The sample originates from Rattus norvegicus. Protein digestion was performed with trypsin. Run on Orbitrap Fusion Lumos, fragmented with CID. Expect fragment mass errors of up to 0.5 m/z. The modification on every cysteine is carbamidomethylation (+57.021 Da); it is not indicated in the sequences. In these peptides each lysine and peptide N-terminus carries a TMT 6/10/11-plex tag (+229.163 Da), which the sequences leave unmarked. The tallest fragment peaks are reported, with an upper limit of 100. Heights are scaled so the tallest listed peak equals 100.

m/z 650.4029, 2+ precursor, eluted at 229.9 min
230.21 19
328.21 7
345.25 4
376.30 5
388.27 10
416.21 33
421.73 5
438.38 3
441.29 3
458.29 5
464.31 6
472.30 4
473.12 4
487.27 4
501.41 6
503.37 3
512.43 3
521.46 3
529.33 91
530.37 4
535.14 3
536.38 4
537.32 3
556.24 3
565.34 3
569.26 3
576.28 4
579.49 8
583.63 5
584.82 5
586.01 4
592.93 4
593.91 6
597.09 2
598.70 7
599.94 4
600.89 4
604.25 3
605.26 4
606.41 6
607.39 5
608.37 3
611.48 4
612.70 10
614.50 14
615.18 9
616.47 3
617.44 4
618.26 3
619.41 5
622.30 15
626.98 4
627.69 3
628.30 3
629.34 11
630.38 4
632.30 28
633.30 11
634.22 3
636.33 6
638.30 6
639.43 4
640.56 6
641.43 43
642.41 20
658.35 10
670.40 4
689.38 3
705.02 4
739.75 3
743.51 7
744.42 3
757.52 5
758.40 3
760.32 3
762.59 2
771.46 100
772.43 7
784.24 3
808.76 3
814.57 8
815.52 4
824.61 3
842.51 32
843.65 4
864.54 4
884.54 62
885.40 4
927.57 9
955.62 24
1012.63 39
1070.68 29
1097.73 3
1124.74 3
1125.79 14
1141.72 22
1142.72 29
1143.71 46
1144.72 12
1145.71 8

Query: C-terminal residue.
R, that is, arginine.

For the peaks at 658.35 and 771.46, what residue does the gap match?
A residue mass of 113.08, that of leucine or isoleucine (L/I), matches the observed gap of 113.11.

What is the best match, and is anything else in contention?
WIIEALGIR
Match confidence: firm, 99%

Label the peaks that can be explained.
y7: 771.46
y5 or b2: 529.33
y8: 884.54
p-H2O++: 641.43
b7: 1012.63
b1: 416.21
b5: 842.51
b6: 955.62
b3: 642.41
b8: 1125.79
a3: 614.50
y6: 658.35
a1: 388.27
a6: 927.57
y3-NH3: 328.21
a4: 743.51
y7 13C: 772.43
a2: 501.41
y4: 458.29
b5 13C: 843.65
y8 13C: 885.40
y3: 345.25
y4-NH3: 441.29
a8: 1097.73

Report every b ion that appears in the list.
b1, b3, b5, b6, b7 and b8.